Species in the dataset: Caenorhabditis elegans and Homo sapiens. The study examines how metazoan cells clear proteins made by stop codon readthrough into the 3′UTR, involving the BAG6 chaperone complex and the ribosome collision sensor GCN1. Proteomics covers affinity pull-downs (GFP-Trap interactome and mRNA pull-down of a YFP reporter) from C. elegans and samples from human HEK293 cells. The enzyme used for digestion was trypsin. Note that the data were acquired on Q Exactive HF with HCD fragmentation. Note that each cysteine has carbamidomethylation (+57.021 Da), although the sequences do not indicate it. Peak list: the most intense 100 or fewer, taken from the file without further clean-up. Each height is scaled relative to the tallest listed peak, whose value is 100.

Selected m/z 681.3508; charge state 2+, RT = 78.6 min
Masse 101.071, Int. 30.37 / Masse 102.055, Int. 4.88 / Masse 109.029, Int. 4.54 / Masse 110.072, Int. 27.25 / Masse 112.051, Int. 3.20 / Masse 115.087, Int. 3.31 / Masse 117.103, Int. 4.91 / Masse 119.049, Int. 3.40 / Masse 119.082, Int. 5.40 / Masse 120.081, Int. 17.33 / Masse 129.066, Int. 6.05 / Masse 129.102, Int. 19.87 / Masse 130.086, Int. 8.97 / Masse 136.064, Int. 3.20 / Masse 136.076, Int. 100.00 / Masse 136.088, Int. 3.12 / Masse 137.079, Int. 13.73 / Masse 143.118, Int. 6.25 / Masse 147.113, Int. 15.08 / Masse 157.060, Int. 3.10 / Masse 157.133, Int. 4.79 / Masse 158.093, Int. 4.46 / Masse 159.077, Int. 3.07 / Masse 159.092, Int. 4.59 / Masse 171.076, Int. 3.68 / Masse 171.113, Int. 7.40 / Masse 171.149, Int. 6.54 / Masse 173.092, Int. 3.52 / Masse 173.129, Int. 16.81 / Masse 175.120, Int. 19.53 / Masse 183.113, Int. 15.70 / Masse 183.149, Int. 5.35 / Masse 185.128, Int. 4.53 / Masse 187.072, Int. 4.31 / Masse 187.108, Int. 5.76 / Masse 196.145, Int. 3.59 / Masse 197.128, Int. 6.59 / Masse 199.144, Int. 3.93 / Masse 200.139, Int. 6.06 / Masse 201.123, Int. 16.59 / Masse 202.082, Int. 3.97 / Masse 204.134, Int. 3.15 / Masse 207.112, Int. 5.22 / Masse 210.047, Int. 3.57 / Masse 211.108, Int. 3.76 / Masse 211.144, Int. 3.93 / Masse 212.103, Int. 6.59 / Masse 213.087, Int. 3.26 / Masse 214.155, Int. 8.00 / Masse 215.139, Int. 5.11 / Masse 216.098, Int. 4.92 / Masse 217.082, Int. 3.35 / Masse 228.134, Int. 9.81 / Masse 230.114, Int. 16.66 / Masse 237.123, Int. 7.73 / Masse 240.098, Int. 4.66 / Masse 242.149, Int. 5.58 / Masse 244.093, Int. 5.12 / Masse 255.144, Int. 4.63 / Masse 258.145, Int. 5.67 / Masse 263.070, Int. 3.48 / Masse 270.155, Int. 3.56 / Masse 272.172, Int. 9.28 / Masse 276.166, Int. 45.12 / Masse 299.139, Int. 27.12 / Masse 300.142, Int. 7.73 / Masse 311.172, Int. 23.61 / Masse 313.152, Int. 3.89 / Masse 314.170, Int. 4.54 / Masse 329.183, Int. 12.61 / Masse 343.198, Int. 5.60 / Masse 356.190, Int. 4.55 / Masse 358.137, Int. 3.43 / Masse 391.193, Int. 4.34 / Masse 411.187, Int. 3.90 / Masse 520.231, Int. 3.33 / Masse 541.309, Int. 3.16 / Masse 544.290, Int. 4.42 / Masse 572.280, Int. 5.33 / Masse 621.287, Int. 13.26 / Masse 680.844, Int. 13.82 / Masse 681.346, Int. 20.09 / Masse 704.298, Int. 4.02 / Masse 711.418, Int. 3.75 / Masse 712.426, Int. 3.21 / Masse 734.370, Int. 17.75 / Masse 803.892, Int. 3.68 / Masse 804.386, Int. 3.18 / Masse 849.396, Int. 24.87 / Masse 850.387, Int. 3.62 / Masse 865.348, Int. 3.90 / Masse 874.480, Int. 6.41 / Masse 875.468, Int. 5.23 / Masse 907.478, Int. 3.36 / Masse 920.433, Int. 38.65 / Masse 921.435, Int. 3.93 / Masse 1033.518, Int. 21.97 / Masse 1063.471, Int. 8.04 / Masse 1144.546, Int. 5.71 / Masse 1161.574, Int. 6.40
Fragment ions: 276.166 is y2+ | 920.433 is y8+ | 101.071 is imm Q | 849.396 is y7+ | 311.172 is b3-H2O+ | 1033.518 is y9+ | 681.346 is precursor++ | 175.120 is y1+ | 734.370 is y6+ | 173.129 is a2+ | 201.123 is b2+ | 183.113 is b2-H2O+ | 621.287 is y5+ | 329.183 is b3+ | 1161.574 is y10+ | 1144.546 is y10-NH3+ | 343.198 is TQL internal | 572.280 is y10-H2O++ | 102.055 is imm E | 158.093 is y1-NH3+ | 391.193 is y3+ | 921.435 is y8+ isotope | 520.231 is y4+
Putative peptide: VTQLADITEDTR (confidence 99%)
Mods: none
Formula: C56H96N16O23
Matched intensity: 38%
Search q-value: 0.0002
Taxon: Caenorhabditis elegans
Neutral mass: 1360.687 Da